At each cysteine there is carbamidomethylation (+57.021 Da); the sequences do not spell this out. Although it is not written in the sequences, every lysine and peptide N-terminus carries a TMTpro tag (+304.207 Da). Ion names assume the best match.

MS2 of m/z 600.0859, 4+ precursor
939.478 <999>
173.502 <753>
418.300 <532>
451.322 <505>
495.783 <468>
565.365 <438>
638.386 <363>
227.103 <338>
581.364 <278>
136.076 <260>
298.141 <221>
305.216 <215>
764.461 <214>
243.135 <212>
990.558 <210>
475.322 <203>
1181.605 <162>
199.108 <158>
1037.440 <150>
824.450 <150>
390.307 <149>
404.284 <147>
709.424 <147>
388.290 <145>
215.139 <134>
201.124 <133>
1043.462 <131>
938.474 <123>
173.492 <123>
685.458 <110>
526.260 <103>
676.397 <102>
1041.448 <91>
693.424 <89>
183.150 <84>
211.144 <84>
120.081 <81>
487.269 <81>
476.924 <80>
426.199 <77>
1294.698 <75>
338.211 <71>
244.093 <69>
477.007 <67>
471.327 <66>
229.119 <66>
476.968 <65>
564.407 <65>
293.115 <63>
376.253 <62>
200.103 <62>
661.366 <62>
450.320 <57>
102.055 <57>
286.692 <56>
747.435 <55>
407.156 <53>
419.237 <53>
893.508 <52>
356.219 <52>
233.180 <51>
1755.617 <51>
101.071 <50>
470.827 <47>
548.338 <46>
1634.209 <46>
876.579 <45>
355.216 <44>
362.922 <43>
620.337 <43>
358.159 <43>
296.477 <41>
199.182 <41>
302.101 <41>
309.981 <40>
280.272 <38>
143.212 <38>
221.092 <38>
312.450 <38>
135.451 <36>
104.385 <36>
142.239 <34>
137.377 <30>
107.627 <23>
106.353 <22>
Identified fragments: [(101.07, "imm. Q"), (102.06, "imm. E"), (136.08, "imm. Y"), (183.15, "internal-LP-28"), (199.11, "internal-PE-28"), (200.10, "internal-AQ"), (201.12, "internal-DI-28"), (211.14, "internal-LP"), (215.14, "internal-IE-28"), (221.09, "internal-YG"), (227.10, "internal-PE"), (229.12, "internal-DI"), (243.14, "internal-IE"), (244.09, "internal-GAD"), (298.14, "internal-PEA"), (302.10, "internal-ADD"), (305.22, "cleaved tag"), (338.21, "internal-IEL-18"), (356.22, "internal-IEL"), (390.31, "a1"), (407.16, "internal-YGAD"), (418.30, "b1"), (426.20, "internal-PEAQ"), (451.32, "y1"), (487.27, "y6-17^2+"), (495.78, "y6^2+"), (548.34, "y2-17"), (565.37, "y2"), (581.36, "b2"), (638.39, "b3"), (676.40, "y3-17"), (693.42, "y3"), (709.42, "b4"), (747.44, "y4-17"), (764.46, "y4"), (824.45, "b5"), (893.51, "y5"), (939.48, "b6"), (990.56, "y6"), (1181.61, "b8"), (1294.70, "b9")]
Putative peptide: IYGADDIELLPEAQNK (99%)
Mods: only the fixed ones
Precursor mass error: +2.5 ppm
Cleavages seen: 14 of 15
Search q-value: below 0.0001
Protein match: C-1-tetrahydrofolate synthase, cytoplasmic (Mthfd1, Q922D8)
Protein positions: 833-848
Taxon: Mus musculus
Order not fixed by the main ion series: I7-E8

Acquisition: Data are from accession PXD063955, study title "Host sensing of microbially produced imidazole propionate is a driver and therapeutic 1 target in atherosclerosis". The sample was sourced from Mus musculus. The proteins had been digested by trypsin. Data were collected with HCD fragmentation on Orbitrap Fusion.